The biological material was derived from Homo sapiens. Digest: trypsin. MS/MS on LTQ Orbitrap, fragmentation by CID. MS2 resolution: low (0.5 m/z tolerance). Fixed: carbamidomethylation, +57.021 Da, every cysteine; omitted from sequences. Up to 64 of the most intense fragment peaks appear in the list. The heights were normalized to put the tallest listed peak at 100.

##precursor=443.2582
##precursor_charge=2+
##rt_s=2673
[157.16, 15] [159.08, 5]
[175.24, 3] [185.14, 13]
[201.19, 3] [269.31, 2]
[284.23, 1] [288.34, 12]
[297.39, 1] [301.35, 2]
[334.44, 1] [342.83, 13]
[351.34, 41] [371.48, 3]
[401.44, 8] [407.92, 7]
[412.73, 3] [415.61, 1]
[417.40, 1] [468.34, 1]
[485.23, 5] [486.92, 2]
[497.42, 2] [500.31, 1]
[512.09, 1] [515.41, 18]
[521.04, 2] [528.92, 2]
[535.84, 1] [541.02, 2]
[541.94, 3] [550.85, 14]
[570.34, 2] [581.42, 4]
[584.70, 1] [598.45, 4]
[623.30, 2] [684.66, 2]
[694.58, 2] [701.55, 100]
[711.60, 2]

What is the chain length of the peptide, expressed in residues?
7 residues long.

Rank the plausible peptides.
AIWNLLR
Match confidence: high
Could also be: -

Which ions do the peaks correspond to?
a2 or y1-18 at 157.16, imm W at 159.08, y1 at 175.24, b2 at 185.14, y2 at 288.34, y5(2+) at 351.34, y3 at 401.44, y6(2+) at 407.92, b4 at 485.23, y4-18 at 497.42, y4 at 515.41, b5-17 at 581.42, b5 at 598.45, b6-17 at 694.58, y5 at 701.55, b6 at 711.60

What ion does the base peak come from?
m/z 701.55 is labelled y5, which refers to the last 5 residues (WNLLR), charge 1+.

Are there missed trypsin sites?
There are none.

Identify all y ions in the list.
y1, y2, y3, y4, y5 and y6.